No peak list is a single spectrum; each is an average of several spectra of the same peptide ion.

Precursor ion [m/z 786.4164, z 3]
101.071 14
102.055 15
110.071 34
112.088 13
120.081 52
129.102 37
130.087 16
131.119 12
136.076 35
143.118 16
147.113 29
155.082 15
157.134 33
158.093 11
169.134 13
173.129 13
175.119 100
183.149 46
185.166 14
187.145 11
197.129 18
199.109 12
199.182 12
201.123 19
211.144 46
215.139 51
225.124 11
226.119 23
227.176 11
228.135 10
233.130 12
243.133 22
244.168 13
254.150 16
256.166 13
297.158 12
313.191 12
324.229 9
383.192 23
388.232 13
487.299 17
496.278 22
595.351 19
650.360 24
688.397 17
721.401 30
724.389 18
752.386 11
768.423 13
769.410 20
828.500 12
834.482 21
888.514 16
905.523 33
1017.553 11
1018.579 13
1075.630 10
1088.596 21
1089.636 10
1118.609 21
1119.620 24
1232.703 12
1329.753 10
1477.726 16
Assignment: PGVELVEPTSGN[+0.9840]TGIALAYVAAAR
Assignment confidence: firm, 99%
Also possible: none found
Molecular formula: C104H169N27O35 | Matched intensity: 35% | Bond coverage: 14 of 23 | Taxon: Escherichia coli | Residues whose order the peaks leave open: P1-G2, P8-T13, G14-I15
Fragment matches:
175.119,y1
388.232,y4
487.299,y5
650.360,y6
721.401,y7
834.482,y8
905.523,y9
1075.630,y11
155.082,b2
254.150,b3
383.192,b4
496.278,b5
595.351,b6
724.389,b7
158.093,y1-NH3
256.166,ALA internal
313.191,VAAA internal
102.055,immonium E
112.088,immonium R-NH3
136.076,immonium Y

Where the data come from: The sample was taken from Escherichia coli. The experiment used HCD for fragmentation.